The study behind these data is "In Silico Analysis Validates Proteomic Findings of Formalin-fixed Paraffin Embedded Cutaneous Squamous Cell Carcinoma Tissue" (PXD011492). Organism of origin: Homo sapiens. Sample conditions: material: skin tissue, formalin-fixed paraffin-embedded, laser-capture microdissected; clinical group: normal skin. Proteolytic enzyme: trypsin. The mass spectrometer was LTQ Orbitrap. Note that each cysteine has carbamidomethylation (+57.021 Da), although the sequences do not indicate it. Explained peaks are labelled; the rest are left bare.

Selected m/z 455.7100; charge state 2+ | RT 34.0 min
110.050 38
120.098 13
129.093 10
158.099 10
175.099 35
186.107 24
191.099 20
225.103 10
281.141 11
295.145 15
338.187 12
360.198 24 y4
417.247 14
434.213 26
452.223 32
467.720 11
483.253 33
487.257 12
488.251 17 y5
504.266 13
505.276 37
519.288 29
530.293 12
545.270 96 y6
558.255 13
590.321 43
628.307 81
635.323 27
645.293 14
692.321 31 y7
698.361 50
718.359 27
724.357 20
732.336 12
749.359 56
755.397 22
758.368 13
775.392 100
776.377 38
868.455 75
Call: AFM(ox)GQGAGR
Confidence in the match: 0.90
Formula: C37H59N13O12S; Calculated mass: 909.4127 Da; Bonds covered: 4 of 8; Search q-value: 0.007; Protein match: Keratin, type II cytoskeletal 79 (KRT79, Q5XKE5); Species: Homo sapiens